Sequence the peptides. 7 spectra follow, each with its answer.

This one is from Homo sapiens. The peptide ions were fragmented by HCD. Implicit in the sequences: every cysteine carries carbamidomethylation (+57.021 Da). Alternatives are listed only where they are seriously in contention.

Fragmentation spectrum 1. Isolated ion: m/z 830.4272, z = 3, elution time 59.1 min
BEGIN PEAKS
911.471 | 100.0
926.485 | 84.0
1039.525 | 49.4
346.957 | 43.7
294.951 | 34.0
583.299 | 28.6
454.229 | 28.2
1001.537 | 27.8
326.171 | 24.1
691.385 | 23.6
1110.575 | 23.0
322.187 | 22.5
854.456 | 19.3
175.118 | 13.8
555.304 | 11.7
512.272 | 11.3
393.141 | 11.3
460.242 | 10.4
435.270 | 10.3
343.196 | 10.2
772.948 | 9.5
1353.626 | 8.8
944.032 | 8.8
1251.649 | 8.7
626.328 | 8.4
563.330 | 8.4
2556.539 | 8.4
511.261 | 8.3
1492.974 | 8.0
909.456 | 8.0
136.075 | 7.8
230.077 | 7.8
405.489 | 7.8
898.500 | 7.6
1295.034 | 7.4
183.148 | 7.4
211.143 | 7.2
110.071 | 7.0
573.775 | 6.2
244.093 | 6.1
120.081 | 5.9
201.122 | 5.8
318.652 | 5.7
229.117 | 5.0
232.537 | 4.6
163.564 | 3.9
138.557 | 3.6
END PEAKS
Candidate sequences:
* FANIHPFVPLDQAQGYQQLFR, firm
Molecular formula: C117H169N31O30
Error: -2.2 ppm
Bonds covered: 13 of 20
Source protein: Glycine dehydrogenase (decarboxylating), mitochondrial (GLDC, P23378)
Ions assigned: imm(H) = 110.071, imm(F) = 120.081, imm(Y) = 136.075, y1 = 175.118, internal-PL-28 = 183.148, internal-LD-28 = 201.122, internal-PL = 211.143, internal-LD = 229.117, internal-DQ = 244.093, y2 = 322.187, internal-PLD = 326.171, y3 = 435.270, internal-PLDQ = 454.229, b9^2 = 512.272, a5 = 555.304, y4 = 563.330, b5 = 583.299, b11^2 = 626.328, y5 = 691.385, y6 = 854.456, b8-17 = 909.456, y7 = 911.471, b8 = 926.485, y8 = 1039.525, y9 = 1110.575, b11 = 1251.649

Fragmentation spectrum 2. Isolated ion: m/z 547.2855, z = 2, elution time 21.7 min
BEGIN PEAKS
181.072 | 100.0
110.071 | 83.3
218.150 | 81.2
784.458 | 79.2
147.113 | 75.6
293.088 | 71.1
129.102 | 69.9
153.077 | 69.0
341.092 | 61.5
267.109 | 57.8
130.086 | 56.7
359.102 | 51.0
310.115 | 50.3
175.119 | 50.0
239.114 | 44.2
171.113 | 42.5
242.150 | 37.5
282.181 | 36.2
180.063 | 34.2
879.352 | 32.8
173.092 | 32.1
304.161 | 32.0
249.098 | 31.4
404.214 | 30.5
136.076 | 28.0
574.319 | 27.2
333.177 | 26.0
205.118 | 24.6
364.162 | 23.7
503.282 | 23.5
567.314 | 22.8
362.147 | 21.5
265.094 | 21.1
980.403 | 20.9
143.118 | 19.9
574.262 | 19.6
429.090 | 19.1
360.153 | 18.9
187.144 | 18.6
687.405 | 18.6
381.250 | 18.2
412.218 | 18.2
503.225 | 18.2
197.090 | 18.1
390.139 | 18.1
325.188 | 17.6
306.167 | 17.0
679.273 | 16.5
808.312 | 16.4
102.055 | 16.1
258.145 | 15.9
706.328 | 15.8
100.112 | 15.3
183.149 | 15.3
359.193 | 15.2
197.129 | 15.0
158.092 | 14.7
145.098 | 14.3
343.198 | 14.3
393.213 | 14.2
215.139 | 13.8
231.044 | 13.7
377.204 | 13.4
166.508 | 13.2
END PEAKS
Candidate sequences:
* (+43.01)-HEPLAVADAK, firm
Molecular formula: C47H76N14O16
Error: +0.1 ppm
Bonds covered: 9 of 9
Source protein: Nucleolar protein 58 (NOP58, Q9Y2X3)
Ions assigned: imm(E) = 102.055, imm(H) = 110.071, y1-18 = 129.102, y1-17 = 130.086, y1 = 147.113, a1 = 153.077, b1 = 181.072, y2 = 218.150, internal-AVA = 242.150, internal-PLA = 282.181, b2 = 310.115, y3 = 333.177, internal-PLAV = 381.250, y4 = 404.214, y5 = 503.282, internal-PLAVAD = 567.314, y6 = 574.319, y7 = 687.405, y8 = 784.458

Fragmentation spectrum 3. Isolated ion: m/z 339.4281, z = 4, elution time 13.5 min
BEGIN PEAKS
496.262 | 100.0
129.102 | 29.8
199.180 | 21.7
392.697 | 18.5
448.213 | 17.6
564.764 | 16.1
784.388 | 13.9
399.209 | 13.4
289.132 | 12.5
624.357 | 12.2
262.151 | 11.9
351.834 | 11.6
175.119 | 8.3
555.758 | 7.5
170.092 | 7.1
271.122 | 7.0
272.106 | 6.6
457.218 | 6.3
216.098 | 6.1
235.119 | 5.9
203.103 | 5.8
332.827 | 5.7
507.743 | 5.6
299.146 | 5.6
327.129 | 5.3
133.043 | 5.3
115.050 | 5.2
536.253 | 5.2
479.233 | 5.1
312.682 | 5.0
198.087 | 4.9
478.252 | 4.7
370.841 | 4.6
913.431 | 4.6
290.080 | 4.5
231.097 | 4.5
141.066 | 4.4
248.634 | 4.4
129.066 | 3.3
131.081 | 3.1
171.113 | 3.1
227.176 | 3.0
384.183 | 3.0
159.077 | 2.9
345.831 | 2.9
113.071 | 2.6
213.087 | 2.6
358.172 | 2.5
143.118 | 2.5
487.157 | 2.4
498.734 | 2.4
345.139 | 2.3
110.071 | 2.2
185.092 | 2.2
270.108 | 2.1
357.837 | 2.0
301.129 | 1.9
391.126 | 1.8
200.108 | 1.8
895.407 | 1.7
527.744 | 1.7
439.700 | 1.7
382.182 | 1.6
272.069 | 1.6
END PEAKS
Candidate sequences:
* IIGGTECKPHSR, firm
Molecular formula: C56H95N19O18S
Error: +0.7 ppm
Bonds covered: 10 of 11
Source protein: Chymase (CMA1, P23946)
Ions assigned: imm(H) = 110.071, internal-GG = 115.050, internal-GT-28 = 131.081, imm(C(cam)) = 133.043, internal-GT-18 = 141.066, internal-IG-28 = 143.118, internal-GT = 159.077, internal-IG = 171.113, y1 = 175.119, internal-GGT-18 = 198.087, a2 = 199.180, y3^2 = 200.108, internal-TE-28 = 203.103, internal-TE-18 = 213.087, internal-GGT = 216.098, b2 = 227.176, internal-TE = 231.097, internal-PH = 235.119, y4^2 = 248.634, y2 = 262.151, internal-EC-18 = 272.069, internal-CK = 289.132, internal-EC = 290.080, y5^2 = 312.682, internal-GGTE = 345.139, y9^3 = 357.837, y9^3 isotope = 358.172, y3-17 = 382.182, y6-17^2 = 384.183, internal-TEC = 391.126, y6^2 = 392.697, y3 = 399.209, y7-18^2 = 448.213, y7^2 = 457.218, y4-18 = 478.252, y4-17 = 479.233, y4 = 496.262, y8-18^2 = 498.734, y8^2 = 507.743, y9-17^2 = 527.744, y9^2 = 536.253, y10-18^2 = 555.758, y10^2 = 564.764, y5 = 624.357, y6 = 784.388, y7 = 913.431

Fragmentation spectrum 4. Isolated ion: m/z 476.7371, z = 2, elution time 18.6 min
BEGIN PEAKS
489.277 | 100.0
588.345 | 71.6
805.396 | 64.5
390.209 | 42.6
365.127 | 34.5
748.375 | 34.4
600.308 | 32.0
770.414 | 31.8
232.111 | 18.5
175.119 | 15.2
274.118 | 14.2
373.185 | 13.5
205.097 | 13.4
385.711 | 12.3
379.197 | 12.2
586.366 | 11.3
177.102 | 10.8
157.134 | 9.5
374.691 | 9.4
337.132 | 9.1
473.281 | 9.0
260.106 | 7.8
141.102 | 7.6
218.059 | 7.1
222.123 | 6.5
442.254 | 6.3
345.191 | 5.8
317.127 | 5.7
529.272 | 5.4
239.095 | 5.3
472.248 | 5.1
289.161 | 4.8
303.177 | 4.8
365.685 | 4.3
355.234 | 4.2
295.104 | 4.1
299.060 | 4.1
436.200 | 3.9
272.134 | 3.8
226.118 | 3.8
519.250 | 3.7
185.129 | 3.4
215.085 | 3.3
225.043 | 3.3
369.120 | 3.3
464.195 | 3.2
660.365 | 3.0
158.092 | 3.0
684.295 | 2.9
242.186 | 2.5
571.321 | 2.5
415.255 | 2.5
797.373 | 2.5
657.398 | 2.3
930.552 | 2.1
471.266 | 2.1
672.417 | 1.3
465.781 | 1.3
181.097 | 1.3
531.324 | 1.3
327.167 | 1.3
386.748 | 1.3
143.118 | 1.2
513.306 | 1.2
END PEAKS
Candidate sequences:
* FGCVVTNR, firm
Molecular formula: C40H65N13O12S
Error: +0.0 ppm
Bonds covered: 7 of 7
Source protein: SERPINE1 mRNA-binding protein 1 (SERBP1, Q8NC51)
Ions assigned: y1-17 = 158.092, y1 = 175.119, a2 = 177.102, b2 = 205.097, internal-GC = 218.059, internal-CV-28 = 232.111, internal-CV = 260.106, y2-17 = 272.134, y2 = 289.161, internal-GCV = 317.127, a3 = 337.132, b3 = 365.127, y6-18^2 = 365.685, y3-17 = 373.185, y6^2 = 374.691, y3 = 390.209, a4 = 436.200, b4 = 464.195, y4-18 = 471.266, y4-17 = 472.248, y4 = 489.277, y5-17 = 571.321, y5 = 588.345, y6 = 748.375, y7 = 805.396

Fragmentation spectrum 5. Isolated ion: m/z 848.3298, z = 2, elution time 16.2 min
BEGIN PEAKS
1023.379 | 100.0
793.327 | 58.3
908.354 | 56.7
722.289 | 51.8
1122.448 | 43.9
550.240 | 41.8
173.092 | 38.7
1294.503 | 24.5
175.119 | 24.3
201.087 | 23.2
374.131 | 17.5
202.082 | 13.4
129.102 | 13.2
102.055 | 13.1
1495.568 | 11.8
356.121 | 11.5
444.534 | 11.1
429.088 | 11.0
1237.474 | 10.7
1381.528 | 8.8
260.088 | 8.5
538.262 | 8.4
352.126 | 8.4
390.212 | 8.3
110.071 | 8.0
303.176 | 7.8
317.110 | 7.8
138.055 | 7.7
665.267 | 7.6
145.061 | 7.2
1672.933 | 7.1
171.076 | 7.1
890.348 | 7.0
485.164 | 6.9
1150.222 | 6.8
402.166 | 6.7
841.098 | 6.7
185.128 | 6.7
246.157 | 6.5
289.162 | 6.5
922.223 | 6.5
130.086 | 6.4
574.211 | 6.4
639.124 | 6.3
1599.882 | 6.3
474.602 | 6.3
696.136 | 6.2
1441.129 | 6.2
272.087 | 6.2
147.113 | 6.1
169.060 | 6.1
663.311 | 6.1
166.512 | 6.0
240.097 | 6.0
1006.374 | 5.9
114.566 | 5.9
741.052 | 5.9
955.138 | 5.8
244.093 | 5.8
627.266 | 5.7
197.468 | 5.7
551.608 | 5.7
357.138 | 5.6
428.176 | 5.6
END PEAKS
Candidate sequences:
* AEGGSGDVDDAGDCSGAR, firm
Molecular formula: C62H98N22O32S
Error: +0.7 ppm
Bonds covered: 15 of 17
Source protein: Armadillo repeat-containing X-linked protein 3 (ARMCX3, Q9UH62)
Ions assigned: imm(E) = 102.055, internal-GS = 145.061, a2 = 173.092, y1 = 175.119, b2 = 201.087, internal-GGS = 202.082, b3-18 = 240.097, internal-EGG = 244.093, y2 = 246.157, internal-SGD = 260.088, y3 = 303.176, internal-GSGD = 317.110, y4 = 390.212, b5 = 402.166, y5 = 550.240, b7 = 574.211, y6 = 665.267, y7 = 722.289, y8 = 793.327, y9-18 = 890.348, y9 = 908.354, y10 = 1023.379, y11 = 1122.448, y12 = 1237.474, y13 = 1294.503, y14 = 1381.528, y16 = 1495.568

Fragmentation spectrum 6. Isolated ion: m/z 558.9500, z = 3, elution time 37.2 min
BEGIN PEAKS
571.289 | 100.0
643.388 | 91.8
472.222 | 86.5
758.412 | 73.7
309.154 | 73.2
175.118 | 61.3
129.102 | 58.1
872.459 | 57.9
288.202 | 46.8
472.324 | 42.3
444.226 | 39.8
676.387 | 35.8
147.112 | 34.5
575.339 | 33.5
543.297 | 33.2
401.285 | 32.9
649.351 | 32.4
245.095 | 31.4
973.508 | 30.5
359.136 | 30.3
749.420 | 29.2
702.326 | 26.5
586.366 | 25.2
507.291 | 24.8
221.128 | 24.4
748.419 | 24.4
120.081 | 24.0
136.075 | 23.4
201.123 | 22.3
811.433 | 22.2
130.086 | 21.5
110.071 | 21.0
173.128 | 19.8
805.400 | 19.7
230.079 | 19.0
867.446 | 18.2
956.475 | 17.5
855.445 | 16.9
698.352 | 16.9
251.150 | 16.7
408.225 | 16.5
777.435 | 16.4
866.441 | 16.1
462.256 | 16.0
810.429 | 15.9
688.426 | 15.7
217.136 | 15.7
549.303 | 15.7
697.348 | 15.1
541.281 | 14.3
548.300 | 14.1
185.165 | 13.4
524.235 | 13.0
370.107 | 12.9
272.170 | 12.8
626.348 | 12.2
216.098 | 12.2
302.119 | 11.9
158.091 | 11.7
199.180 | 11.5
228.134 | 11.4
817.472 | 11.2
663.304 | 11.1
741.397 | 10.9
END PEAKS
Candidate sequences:
* PM(+15.99)GGIVMTNDGNAILR, firm
Molecular formula: C69H119N21O23S2
Error: +3.1 ppm
Bonds covered: 14 of 15
Source protein: T-complex protein 1 subunit gamma (CCT3, P49368)
Ions assigned: y1-17 = 158.091, y1 = 175.118, internal-TN = 216.098, internal-GGI = 228.134, internal-ND = 230.079, b2 = 245.095, y2 = 288.202, b3 = 302.119, b4 = 359.136, y3 = 401.285, b5-64 = 408.225, a5 = 444.226, b5 = 472.222, y4 = 472.324, b6-64 = 507.291, a6 = 543.297, b6 = 571.289, y5 = 586.366, y6 = 643.388, b7 = 702.326, y7 = 758.412, y8 = 872.459, y9-17 = 956.475, y9 = 973.508

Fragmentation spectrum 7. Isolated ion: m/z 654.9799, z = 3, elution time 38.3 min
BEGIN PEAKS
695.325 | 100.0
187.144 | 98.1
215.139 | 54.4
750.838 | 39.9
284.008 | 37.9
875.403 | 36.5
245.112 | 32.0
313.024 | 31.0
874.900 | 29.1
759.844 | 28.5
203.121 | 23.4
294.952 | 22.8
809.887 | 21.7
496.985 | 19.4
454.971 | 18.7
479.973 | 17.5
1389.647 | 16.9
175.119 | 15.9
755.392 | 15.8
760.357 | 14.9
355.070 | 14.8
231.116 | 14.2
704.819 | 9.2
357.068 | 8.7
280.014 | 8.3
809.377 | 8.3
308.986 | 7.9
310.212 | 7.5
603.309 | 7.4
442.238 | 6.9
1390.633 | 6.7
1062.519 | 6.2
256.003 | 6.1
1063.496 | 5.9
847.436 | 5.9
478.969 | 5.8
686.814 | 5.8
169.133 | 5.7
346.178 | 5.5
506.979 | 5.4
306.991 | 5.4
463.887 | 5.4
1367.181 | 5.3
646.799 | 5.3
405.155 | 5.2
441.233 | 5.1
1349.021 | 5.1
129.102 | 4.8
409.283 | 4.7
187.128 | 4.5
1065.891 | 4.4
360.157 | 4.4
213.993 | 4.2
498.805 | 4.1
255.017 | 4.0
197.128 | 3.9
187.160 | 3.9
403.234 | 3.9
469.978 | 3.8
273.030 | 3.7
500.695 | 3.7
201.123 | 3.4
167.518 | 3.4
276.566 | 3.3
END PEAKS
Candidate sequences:
* TLMVEPTESEDKAELDR, firm
Molecular formula: C81H135N21O33S
Error: -3.7 ppm
Bonds covered: 8 of 16
Source protein: Glycine dehydrogenase (decarboxylating), mitochondrial (GLDC, P23378)
Ions assigned: y1 = 175.119, a2 = 187.144, b2-18 = 197.128, internal-MV-28 = 203.121, b2 = 215.139, internal-MV = 231.116, b3 = 346.178, internal-MVE = 360.157, y3 = 403.234, y5 = 603.309, y11^2 = 646.799, y12-17^2 = 686.814, y12^2 = 695.325, y13-18^2 = 750.838, y13^2 = 759.844, y14^2 = 809.377, y15^2 = 874.900, y15^2 isotope = 875.403, y12 = 1389.647